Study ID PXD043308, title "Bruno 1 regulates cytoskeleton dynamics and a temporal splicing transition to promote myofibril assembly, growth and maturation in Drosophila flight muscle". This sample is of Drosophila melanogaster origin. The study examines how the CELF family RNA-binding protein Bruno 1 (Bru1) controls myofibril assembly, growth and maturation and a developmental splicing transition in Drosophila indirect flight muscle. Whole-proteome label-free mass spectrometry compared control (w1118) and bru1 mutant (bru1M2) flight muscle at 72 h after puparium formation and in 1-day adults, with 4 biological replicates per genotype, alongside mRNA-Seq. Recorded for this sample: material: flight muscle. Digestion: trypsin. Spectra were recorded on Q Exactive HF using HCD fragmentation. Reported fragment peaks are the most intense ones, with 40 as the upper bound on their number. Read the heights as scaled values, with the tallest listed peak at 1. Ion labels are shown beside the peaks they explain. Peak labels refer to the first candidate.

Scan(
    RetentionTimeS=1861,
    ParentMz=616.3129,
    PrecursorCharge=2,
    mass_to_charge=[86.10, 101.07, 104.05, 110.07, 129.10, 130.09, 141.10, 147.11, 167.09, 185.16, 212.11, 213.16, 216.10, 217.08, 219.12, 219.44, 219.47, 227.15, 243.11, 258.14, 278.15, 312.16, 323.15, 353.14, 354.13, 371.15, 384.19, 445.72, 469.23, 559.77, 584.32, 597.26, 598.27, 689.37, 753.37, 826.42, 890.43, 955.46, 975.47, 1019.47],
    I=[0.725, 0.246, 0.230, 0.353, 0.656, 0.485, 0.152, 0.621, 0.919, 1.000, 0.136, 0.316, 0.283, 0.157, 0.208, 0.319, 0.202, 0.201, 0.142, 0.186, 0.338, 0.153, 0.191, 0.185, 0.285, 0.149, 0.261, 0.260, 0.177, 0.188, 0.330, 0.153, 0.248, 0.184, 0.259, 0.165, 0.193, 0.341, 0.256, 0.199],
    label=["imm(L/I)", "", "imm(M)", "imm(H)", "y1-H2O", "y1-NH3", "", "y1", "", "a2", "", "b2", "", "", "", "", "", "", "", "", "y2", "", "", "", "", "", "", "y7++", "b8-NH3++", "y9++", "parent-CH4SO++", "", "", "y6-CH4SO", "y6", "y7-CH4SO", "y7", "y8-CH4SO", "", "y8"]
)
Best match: LVEHNM(ox)TLMK
Assignment confidence: fairly confident, 95%
Modified residues: oxidation on M6 | Formula: C52H90N14O16S2 | Precursor error: +1.0 ppm | Backbone bonds with an ion: 6 of 9 | Protein's organism: Drosophila melanogaster | Order not fixed by the main ion series: N5-L8